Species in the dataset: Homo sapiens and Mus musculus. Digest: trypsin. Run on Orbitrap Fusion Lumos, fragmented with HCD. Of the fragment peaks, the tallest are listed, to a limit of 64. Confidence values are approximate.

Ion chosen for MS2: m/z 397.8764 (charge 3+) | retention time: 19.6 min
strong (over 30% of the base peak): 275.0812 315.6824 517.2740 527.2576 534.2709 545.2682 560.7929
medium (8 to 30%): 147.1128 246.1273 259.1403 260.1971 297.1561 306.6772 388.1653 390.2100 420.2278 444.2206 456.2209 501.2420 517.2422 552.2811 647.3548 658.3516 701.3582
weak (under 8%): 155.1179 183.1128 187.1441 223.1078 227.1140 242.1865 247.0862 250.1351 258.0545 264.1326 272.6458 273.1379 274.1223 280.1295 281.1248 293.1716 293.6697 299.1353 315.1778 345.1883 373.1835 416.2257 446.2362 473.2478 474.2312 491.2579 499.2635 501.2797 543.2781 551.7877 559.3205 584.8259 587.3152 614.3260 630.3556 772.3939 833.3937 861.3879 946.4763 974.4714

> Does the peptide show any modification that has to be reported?
Affirmative: carbamidomethylation on C8.

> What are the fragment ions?
147.1128 [y_1], 260.1971 [y_2], 420.2278 [y_3], 534.2709 [y_4], 647.3548 [y_5], 517.2740 [y_8++], 345.1883 [y_8+++], 560.7929 [y_9++], 315.1778 [b_3], 444.2206 [b_4], 545.2682 [b_5], 273.1379 [b_5++], 658.3516 [b_6], 772.3939 [b_7], 242.1865 [y_2-H2O], 517.2422 [y_4-NH3], 551.7877 [y_9-H2O++], 552.2811 [y_9-NH3++], 527.2576 [b_5-H2O], 264.1326 [b_5-H2O++], 416.2257 [a_4], 630.3556 [a_6], 246.1273 [C[+57.0215]L-CO internal], 247.0862 [NC[+57.0215]-CO internal], 274.1223 [C[+57.0215]L internal], 275.0812 [NC[+57.0215] internal], 373.1835 [SRE internal], 388.1653 [INC[+57.0215] internal], 474.2312 [SRET internal]

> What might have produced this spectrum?
1. ASRETINC[+57.0215]LK 0.99